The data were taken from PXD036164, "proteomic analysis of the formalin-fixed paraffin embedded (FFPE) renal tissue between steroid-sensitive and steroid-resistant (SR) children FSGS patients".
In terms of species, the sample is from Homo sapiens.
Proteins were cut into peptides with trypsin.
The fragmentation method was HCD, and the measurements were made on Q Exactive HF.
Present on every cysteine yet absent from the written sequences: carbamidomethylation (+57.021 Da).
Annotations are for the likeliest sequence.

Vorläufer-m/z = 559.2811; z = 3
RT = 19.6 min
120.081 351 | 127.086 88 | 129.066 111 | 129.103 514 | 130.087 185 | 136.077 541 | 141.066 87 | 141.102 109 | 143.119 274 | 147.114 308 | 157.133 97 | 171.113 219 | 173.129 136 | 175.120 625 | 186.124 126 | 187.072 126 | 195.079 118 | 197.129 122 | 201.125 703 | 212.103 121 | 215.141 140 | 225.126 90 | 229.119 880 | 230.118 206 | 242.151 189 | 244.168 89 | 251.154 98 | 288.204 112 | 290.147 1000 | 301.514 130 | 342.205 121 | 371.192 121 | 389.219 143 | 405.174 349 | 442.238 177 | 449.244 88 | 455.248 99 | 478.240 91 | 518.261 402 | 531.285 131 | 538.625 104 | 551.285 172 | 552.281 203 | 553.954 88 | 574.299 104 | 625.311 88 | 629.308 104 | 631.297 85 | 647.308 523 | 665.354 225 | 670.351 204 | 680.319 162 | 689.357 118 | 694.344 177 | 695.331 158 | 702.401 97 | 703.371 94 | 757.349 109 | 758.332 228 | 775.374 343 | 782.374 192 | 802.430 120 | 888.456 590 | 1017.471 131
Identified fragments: 136.077 Y immonium, 129.103 y1-H2O, 147.114 y1, 143.119 a2, 665.354 y5, 171.113 b2, 552.281 y4, 130.087 y1-NH3, 551.285 y9²⁺, 680.319 y11-NH3²⁺, 389.219 y3, 802.430 y6
Candidate: LGEQM[Oxidation]ADLHLYNQK
Certainty: 99%
Modified residues: oxidation on M5
Calculated mass: 1674.8036 Da
Intensity explained: 22%
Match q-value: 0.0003
Protein: Fructosamine-3-kinase (FN3K, Q9H479)
Taxon: Homo sapiens
Measured neutral mass: 1674.821 Da
Order not fixed by the main ion series: L1-G2, E3-M5, A6-L8, N12-Q13